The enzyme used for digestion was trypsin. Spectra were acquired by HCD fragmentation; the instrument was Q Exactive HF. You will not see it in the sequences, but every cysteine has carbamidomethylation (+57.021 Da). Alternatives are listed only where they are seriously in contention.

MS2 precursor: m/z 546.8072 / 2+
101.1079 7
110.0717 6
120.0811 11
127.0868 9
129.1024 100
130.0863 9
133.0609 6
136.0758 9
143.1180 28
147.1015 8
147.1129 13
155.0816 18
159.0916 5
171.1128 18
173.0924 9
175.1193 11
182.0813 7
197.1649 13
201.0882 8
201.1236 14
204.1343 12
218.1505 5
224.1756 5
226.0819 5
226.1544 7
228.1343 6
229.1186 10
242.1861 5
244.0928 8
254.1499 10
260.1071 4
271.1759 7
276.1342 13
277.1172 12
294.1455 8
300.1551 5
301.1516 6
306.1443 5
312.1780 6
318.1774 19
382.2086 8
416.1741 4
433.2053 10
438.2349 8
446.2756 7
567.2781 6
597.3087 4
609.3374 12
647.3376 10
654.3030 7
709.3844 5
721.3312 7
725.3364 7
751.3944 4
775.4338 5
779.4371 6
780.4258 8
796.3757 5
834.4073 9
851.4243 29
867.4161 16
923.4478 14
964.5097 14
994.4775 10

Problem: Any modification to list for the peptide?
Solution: No, none.

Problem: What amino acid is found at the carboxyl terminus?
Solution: The residue is lysine (K).

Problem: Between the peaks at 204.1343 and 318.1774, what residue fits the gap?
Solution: Gap 114.0431: asparagine (N), residue mass 114.0429.

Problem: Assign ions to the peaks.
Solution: y(1)-18 at 129.10, y(8) at 851.42, y(3) at 318.18, y(9) at 964.51, y(1) at 147.11, y(2) at 204.13, F immonium at 120.08, y(4) at 433.21, y(6) at 647.34, y(8)-17 at 834.41, y(1)-17 at 130.09, a(1) at 101.11, b(4) at 446.28, y(3)-17 at 301.15, b(2) at 242.19, b(2)-18 at 224.18, int. GFT at 306.14, b(7) at 775.43, y(4)-17 at 416.17

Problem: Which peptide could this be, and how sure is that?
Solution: KLGFTLDNGK
Conf.: 0.99